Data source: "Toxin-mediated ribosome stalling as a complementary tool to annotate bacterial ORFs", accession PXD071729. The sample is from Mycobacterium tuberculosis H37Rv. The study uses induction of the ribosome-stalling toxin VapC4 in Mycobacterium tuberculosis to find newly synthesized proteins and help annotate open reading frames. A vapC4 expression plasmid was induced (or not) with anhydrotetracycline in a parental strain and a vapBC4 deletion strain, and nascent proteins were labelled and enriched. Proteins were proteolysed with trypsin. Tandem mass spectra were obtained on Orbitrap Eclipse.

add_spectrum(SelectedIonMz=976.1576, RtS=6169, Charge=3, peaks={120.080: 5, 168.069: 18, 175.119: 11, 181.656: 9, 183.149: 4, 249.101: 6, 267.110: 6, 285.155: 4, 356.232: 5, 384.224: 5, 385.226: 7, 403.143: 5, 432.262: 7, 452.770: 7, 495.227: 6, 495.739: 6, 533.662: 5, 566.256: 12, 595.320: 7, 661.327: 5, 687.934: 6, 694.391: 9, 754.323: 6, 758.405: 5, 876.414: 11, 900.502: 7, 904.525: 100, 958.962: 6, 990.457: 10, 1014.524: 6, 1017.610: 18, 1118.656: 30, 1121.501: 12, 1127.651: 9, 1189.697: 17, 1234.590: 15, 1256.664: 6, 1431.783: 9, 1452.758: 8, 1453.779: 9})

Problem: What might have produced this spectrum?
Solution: EHLDAPNVNMITC[Carbamidomethyl]GGQATIPIVYAVSR
Estimated confidence: near certain, 99%

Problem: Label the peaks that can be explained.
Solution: {"904.53": "y8+", "1118.66": "y10+", "1017.61": "y9+", "1189.70": "y11+", "1234.59": "b11+", "566.26": "b5+", "1121.50": "b10+", "876.41": "b8+", "175.12": "y1+", "990.46": "b9+", "694.39": "y6+", "1431.78": "y14+", "595.32": "y5+", "452.77": "y8++", "432.26": "y4+", "249.10": "b2-H2O+", "495.23": "b4+", "495.74": "b9++", "267.11": "b2+", "403.14": "internal-C[Carbamidomethyl]GGQ"}

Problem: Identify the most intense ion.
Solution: Peak at m/z 904.525, assigned y8+: the last 8 residues (PIVYAVSR), charge 1+.

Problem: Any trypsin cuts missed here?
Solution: None were missed.